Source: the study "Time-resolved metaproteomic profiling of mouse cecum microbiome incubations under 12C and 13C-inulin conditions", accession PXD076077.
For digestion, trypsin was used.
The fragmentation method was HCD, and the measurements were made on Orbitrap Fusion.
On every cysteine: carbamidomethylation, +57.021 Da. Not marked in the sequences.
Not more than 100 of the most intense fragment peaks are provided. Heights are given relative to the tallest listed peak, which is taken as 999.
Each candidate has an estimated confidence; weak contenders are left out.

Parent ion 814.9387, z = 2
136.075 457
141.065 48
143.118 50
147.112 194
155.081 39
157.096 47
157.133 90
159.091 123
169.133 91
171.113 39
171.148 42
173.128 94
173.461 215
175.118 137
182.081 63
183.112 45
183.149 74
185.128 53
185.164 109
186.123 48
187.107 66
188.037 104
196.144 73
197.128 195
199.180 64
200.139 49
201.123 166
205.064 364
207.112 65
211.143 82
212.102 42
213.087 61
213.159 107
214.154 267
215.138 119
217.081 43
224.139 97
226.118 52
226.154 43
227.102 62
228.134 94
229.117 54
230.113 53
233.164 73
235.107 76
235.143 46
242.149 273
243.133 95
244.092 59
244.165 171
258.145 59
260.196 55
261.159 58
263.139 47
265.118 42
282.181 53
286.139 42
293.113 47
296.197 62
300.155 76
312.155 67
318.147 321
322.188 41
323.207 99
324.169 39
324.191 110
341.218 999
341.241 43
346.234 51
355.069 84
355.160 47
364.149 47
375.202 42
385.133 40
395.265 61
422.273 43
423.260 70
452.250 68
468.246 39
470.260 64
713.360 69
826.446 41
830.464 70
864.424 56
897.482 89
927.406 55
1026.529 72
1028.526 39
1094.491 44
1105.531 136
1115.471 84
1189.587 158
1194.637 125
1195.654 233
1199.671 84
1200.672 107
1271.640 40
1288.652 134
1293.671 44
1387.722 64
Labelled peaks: 147.112 [y1 +K], 244.165 [y2 +P], 470.260 [y4 +EP], 713.360 [y6 +GW], 826.446 [y7 +L], 897.482 [y8 +A], 1026.529 [y9 +E], 1189.587 [y10 +Y], 1387.722 [y12 +VV], 242.149 [b2 +QL], 341.218 [b3 +V], 1288.652 [b11], 226.154 [y2-H2O], 452.250 [y4-H2O], 224.139 [b2-H2O], 323.207 [b3-H2O], 324.191 [b3-NH3], 422.273 [b4-H2O], 423.260 [b4-NH3], 214.154 [a2], 364.149 [int YEA], 136.075 [imm. Y], 159.091 [imm. W]
Proposed sequence: QLVVYEALGWEPPK
Chance of being right: 99%
Other contenders: n/a
Modifications: none | Molecular formula: C78H117N17O21 | Theoretical neutral mass: 1627.8610 Da | Explained intensity: 38% | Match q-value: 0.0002 | Observed mass: 1627.863 Da